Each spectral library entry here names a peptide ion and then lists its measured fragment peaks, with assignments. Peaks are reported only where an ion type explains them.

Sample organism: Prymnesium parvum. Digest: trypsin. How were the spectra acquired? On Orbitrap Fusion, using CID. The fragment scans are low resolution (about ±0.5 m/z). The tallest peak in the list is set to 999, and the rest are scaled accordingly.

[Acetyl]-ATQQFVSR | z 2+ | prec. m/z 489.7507
175.2	184	y(1)
215.2	161	b(2)
262.2	999	y(2)
325.2	157	b(3)-H2O
343.1	136	b(3)
361.2	306	y(3)
433.7	463	y(7)++
471.2	284	b(4)
508.3	196	y(4)
636.4	152	y(5)
717.5	276	b(6)
746.4	109	y(6)-H2O
Match confidence: 0.99

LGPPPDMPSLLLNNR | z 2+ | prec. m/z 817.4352
365.4	39	b(4)
403.3	55	y(3)
516.2	37	y(4)
559.3	47	b(6)-H2O
577.3	151	b(6)
578.2	35	b(6) M+1
629.4	51	y(5)
683.9	91	y(12)++
690.3	37	b(7)-H2O
708.3	107	b(7)
709.3	62	b(7) M+1
732.4	999	y(13)++
805.4	43	b(8)
808.6	43	precursor-H2O++
926.6	280	y(8)
927.6	131	y(8) M+1
1057.7	315	y(9)
1269.7	67	y(11)
1270.7	49	y(11) M+1
1366.8	141	y(12)
1367.8	52	y(12) M+1
Match confidence: 0.99

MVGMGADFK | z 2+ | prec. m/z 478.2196
203.2	359	a(2)
213.2	30	b(2)-H2O
231.1	289	b(2)
288.2	61	b(3)
294.2	124	y(2)
419.2	48	b(4)
469.3	249	precursor-H2O++
537.3	145	y(5)
662.2	69	b(7)
668.3	51	y(6)
725.4	999	y(7)
824.5	104	y(8)
Match confidence: 0.99

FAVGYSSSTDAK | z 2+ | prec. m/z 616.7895
191.1	208	a(2)
218.2	177	y(2)
219.2	366	b(2)
318.2	201	b(3)
375.2	291	b(4)
507.7	521	y(10)++
510.3	279	a(5)
538.3	469	b(5)
607.8	516	precursor-H2O++
695.4	999	y(7)
696.3	236	y(7) M+1
858.5	289	y(8)
915.4	941	y(9)
916.4	483	y(9) M+1
1014.5	775	y(10)
Match confidence: 0.99